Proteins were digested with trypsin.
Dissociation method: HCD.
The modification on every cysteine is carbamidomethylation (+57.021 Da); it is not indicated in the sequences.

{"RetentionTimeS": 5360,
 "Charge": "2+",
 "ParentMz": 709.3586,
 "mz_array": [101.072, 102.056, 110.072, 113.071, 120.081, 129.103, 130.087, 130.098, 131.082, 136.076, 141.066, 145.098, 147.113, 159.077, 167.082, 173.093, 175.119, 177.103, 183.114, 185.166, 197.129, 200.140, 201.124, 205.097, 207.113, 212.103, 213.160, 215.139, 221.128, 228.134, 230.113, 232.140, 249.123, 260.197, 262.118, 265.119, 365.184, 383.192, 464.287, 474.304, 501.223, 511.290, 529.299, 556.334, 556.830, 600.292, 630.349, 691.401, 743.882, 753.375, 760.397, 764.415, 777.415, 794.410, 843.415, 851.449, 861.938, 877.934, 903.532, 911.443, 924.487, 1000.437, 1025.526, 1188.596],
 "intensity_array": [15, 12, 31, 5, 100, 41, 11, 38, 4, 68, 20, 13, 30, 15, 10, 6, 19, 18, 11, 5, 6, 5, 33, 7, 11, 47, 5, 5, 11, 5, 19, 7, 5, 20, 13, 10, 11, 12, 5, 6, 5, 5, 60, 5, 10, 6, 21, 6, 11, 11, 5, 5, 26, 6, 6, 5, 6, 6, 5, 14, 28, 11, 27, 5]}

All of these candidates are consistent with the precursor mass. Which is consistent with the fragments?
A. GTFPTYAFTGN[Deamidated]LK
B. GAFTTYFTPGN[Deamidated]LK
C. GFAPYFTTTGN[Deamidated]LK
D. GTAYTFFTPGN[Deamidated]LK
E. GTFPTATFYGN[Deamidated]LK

It's D: GTAYTFFTPGN[Deamidated]LK.

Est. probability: 0.99
Peaks accounted for: 120.081: F immonium, 129.103: y1-H2O, 130.087: y1-NH3, 131.082: a2, 136.076: Y immonium, 141.066: b2-H2O, 145.098: TA-CO internal, 147.113: y1, 159.077: b2, 173.093: TA internal, 212.103: b3-H2O, 221.128: TF-CO internal, 230.113: b3, 249.123: TF internal, 260.197: y2, 265.119: YT internal, 383.192: PGN[Deamidated]L internal, 529.299: y5, 630.349: y6, 760.397: y7-NH3, 777.415: y7, 924.487: y8, 1025.526: y9, 1188.596: y10